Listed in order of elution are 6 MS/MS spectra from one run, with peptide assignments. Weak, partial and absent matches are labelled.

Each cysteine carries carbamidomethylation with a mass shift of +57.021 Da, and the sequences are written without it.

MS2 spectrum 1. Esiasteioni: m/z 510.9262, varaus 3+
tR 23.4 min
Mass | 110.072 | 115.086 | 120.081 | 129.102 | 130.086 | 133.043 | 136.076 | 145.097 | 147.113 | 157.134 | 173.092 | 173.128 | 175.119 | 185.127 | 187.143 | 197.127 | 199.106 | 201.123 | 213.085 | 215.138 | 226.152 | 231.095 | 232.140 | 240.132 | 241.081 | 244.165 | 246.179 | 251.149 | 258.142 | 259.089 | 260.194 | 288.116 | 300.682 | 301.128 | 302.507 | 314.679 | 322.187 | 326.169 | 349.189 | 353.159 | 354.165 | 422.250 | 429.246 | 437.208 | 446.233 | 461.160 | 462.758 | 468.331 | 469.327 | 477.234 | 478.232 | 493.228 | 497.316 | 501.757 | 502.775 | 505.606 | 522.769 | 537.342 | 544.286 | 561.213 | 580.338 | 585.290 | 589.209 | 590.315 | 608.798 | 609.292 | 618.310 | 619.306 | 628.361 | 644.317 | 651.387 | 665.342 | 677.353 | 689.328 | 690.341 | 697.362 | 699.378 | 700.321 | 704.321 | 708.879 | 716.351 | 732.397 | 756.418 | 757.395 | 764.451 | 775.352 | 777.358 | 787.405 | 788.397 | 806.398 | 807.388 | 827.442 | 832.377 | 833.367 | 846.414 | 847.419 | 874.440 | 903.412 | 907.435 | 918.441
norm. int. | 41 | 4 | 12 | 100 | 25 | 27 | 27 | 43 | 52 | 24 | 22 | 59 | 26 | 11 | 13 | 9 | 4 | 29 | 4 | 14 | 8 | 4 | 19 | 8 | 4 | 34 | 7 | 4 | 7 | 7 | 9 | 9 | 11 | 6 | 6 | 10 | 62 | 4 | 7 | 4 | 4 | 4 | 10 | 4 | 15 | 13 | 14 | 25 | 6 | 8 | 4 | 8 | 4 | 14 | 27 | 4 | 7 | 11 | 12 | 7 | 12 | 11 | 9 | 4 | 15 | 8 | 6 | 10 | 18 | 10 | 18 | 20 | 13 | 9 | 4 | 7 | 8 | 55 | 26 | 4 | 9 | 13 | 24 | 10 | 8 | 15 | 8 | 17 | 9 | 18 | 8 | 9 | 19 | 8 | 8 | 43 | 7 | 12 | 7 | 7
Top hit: IRVVCAGACYHPK
Chance of being right: 99%
Molecular formula: C66H107N21O17S2; Measured neutral mass: 1529.757 Da
Explained peaks:
129.10  y1-H2O
147.11  y1
110.07  imm H
244.17  y2
133.04  imm C(cam)
136.08  imm Y
704.32  y5
468.33  b4
130.09  y1-NH3
756.42  b7
832.38  y7
628.36  b5
775.35  y6
461.16  internal CYH
544.29  y4
903.41  y8
314.68  b5²⁺
644.32  b11²⁺
827.44  b8
226.15  b4-NH3²⁺

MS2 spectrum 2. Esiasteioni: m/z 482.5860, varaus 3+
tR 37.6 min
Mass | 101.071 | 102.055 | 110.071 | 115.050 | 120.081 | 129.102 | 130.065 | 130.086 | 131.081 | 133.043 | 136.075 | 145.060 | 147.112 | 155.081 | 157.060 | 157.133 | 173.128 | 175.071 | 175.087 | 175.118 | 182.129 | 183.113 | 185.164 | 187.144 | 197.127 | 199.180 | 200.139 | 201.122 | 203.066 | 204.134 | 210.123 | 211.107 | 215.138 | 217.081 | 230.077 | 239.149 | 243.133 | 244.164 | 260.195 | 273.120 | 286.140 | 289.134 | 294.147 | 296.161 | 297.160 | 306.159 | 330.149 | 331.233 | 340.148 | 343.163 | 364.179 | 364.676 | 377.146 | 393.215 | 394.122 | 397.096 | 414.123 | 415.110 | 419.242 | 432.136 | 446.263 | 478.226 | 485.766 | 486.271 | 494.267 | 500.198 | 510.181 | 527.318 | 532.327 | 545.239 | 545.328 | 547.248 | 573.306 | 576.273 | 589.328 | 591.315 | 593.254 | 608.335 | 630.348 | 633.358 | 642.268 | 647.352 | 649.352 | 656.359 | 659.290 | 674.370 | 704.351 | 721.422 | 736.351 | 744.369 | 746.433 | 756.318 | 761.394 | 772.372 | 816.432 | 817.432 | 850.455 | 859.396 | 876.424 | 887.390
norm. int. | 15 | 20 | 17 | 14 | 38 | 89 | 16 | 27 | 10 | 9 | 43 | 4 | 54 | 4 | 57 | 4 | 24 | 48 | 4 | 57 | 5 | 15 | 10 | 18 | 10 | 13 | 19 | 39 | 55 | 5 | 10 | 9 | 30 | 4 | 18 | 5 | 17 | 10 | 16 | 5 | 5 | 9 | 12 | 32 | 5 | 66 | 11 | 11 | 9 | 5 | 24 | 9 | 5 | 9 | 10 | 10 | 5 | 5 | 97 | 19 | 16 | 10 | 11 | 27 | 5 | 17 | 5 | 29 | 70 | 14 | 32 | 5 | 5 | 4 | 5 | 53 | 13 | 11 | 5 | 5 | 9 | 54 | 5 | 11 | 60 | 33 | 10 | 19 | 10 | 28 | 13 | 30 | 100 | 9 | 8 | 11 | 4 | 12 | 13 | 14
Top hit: VRCENIEVDALK
Chance of being right: 99%
Molecular formula: C60H104N18O21S; Measured neutral mass: 1444.736 Da
Explained peaks:
129.10  y1-H2O
659.29  b5
147.11  y1
120.08  b2-NH3²⁺
674.37  y6
545.33  y5
527.32  y5-H2O
130.09  y1-NH3
102.06  imm E
446.26  y4
260.20  y2
656.36  y6-H2O
330.15  b5²⁺
331.23  y3
772.37  b6
642.27  b5-NH3
133.04  imm C(cam)
239.15  b2-NH3

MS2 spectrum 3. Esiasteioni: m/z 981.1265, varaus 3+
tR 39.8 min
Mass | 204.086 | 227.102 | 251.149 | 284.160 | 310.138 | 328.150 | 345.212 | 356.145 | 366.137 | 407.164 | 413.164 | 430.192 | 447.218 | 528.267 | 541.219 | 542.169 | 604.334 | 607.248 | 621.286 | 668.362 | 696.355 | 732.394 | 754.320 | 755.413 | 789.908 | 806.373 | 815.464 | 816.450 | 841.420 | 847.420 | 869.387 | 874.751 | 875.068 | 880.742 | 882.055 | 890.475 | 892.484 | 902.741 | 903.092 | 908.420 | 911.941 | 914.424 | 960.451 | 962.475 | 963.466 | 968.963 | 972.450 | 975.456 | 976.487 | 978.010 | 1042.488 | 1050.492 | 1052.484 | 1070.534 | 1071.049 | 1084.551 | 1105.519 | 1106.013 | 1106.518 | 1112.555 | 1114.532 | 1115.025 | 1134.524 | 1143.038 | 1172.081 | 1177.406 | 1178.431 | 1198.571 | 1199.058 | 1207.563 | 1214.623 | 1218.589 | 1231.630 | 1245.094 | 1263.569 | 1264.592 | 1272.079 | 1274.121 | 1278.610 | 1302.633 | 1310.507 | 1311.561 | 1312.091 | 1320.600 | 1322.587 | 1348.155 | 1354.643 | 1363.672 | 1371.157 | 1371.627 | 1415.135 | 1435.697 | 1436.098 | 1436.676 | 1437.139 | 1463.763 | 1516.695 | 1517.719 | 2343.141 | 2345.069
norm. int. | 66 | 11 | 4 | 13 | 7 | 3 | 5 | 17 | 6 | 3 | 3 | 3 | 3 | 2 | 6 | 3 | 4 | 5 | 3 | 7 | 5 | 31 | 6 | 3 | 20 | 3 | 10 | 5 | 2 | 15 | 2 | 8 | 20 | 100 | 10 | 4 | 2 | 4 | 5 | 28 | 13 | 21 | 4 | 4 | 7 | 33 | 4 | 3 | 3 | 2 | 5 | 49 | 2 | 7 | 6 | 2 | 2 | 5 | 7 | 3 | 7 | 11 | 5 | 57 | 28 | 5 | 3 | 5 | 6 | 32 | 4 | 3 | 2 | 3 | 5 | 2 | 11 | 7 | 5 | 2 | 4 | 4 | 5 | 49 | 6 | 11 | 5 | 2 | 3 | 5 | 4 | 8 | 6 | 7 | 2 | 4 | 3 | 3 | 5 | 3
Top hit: LSTPEEGQYNEDDGAGAARPQPNLQQR
Chance of being right: 99%
Molecular formula: C121H189N39O47; Measured neutral mass: 2940.358 Da
Explained peaks:
880.74  y24³⁺
1143.04  y21²⁺
1320.60  y24²⁺
1050.49  y19²⁺
968.96  y18²⁺
1207.56  y22²⁺
732.39  y14²⁺
914.42  y25³⁺
789.91  y15²⁺
356.15  internal PEE
847.42  y16²⁺
284.16  b3-H2O
911.94  y17²⁺
1272.08  y23²⁺
1115.03  y20²⁺ isotope
1106.52  y20-NH3²⁺ isotope
310.14  internal TPE-H2O
1114.53  y20²⁺
668.36  y12²⁺
1199.06  y22-NH3²⁺
1134.52  y21-NH3²⁺
1263.57  y23-NH3²⁺
1106.01  y20-NH3²⁺
1312.09  y24-NH3²⁺
1463.76  y14
960.45  y18-NH3²⁺
604.33  y10²⁺
328.15  internal TPE
755.41  y6
975.46  prec-NH3³⁺
413.16  internal PEEG
528.27  b5
1105.52  y20-H2O²⁺

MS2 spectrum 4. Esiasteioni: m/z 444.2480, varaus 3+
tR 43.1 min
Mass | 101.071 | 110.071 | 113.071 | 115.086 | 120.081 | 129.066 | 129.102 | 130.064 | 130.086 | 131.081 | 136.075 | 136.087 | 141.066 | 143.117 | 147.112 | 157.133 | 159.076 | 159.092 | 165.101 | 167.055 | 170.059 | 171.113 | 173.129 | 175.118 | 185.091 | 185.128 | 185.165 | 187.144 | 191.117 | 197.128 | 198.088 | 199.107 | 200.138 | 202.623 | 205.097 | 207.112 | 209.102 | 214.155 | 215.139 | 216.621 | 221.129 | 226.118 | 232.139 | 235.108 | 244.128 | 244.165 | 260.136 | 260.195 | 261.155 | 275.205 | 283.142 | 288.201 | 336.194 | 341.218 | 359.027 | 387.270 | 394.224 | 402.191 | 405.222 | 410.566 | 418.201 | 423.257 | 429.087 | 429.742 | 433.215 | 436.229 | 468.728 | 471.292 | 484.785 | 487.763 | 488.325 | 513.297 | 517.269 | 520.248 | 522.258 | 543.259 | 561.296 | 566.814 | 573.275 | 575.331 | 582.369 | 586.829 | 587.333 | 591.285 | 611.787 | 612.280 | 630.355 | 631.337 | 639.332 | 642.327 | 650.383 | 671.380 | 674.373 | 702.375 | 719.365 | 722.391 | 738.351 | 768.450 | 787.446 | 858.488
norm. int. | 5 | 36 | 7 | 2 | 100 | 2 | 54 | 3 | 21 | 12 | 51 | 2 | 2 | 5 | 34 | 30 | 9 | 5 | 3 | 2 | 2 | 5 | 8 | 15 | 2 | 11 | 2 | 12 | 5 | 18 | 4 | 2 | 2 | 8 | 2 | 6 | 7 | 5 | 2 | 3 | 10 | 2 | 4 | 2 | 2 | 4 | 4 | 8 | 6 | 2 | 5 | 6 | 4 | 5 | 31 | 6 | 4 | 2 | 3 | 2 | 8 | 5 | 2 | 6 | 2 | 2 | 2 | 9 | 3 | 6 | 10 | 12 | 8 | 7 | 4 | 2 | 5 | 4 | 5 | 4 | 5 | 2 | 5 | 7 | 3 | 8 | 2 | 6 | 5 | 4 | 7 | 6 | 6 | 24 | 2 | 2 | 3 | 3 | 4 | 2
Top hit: TPSIGKEFPLNK
Chance of being right: 70%
Measured neutral mass: 1329.722 Da
Explained peaks:
120.08  imm F
129.10  y1-H2O
147.11  y1
130.09  y1-NH3
131.08  y2²⁺
471.29  y4
429.74  y7-NH3²⁺
261.16  y2
171.11  a2
199.11  b2
410.57  y11³⁺
244.13  y2-NH3

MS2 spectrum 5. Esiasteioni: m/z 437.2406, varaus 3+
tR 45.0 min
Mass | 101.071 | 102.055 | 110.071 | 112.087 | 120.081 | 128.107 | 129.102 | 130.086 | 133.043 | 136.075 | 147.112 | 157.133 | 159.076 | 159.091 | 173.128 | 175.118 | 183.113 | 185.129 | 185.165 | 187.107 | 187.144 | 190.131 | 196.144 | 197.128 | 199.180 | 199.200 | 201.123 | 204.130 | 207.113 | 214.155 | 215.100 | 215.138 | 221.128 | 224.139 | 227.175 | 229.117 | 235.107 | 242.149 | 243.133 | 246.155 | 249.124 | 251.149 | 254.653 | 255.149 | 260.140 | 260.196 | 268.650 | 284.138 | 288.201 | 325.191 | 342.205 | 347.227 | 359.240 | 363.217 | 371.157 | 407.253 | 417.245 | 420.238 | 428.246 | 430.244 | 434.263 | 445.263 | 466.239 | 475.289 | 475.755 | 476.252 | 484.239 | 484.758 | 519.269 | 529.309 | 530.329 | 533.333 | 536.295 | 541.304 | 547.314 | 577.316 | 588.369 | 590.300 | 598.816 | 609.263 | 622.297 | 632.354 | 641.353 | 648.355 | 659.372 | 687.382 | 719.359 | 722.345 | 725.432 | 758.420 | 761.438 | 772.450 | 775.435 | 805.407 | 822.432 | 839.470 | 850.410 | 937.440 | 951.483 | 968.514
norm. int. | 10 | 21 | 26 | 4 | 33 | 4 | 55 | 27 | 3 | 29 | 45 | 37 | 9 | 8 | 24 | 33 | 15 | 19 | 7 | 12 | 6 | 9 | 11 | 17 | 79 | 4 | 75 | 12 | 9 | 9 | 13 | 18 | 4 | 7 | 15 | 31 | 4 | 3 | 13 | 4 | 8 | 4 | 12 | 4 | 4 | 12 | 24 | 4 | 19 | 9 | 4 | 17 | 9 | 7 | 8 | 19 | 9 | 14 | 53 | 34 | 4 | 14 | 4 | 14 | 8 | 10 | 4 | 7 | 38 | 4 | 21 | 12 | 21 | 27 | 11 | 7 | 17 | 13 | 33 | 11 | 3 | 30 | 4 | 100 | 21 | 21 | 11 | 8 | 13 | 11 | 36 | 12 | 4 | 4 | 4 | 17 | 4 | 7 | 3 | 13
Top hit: IDLENHIQSLK
Chance of being right: 99%
Molecular formula: C57H96N16O19; Measured neutral mass: 1308.700 Da
Explained peaks:
201.12  a2
129.10  y1-H2O
147.11  y1
598.82  y10²⁺
229.12  b2
541.30  y9²⁺
130.09  y1-NH3
110.07  imm H
102.06  imm E
347.23  y3
839.47  y7
588.37  y5
420.24  y7²⁺
475.29  y4
725.43  y6
590.30  y10-NH3²⁺
968.51  y8
260.20  y2
101.07  imm Q
476.25  y8-NH3²⁺
722.35  b6
475.76  y8-H2O²⁺
363.22  y6²⁺
484.76  y8²⁺
342.21  b3
466.24  internal HIQS
951.48  y8-NH3

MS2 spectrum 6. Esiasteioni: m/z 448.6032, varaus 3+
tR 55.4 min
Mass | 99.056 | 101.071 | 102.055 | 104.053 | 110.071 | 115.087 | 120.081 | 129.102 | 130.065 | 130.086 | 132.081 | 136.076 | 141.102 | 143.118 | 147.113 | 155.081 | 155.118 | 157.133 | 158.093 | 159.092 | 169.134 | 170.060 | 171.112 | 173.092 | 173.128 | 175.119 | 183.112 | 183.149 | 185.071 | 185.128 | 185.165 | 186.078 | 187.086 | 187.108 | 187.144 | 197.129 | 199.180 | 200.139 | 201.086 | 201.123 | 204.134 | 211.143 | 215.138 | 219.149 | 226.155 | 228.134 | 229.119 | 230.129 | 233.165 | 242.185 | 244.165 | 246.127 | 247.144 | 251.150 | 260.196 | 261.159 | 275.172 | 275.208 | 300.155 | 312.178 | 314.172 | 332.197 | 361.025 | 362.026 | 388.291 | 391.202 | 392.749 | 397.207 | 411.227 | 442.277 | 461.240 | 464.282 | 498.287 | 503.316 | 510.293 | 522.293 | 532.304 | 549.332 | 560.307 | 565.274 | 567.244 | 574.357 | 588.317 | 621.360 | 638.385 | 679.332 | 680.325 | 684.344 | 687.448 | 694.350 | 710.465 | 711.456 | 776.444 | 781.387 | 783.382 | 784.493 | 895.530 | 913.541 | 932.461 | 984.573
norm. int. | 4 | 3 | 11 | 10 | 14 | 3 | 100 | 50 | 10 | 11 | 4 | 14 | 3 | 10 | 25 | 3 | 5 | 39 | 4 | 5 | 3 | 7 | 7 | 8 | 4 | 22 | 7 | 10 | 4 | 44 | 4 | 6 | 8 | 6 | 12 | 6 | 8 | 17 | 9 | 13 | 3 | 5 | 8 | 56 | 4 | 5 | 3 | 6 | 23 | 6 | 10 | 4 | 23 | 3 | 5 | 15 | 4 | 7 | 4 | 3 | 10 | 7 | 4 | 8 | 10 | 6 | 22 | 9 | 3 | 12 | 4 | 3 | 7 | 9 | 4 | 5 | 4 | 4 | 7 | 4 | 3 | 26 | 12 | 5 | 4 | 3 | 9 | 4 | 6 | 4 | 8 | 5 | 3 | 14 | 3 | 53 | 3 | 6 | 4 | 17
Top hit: VFLAEPIADIKK
Chance of being right: 99%
Molecular formula: C64H106N14O17; Measured neutral mass: 1342.788 Da
Explained peaks:
120.08  imm F
219.15  a2
784.49  y7
129.10  y1-H2O
574.36  y5
147.11  y1
247.14  b2
392.75  y7²⁺
984.57  y9
130.09  y1-NH3
102.06  imm E
388.29  y3
314.17  internal LAE
397.21  internal PIAD
503.32  y4
275.21  y2
332.20  internal FLA
560.31  b5
913.54  y8
300.16  internal IAD
510.29  internal PIADI
638.39  internal PIADIK
461.24  internal FLAE
549.33  y10²⁺
411.23  internal LAEP
895.53  y8-H2O

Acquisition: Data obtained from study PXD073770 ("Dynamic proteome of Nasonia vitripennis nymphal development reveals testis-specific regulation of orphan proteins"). The sample material stems from Nasonia vitripennis. Digestion was done with trypsin. Data acquired on Q Exactive HF.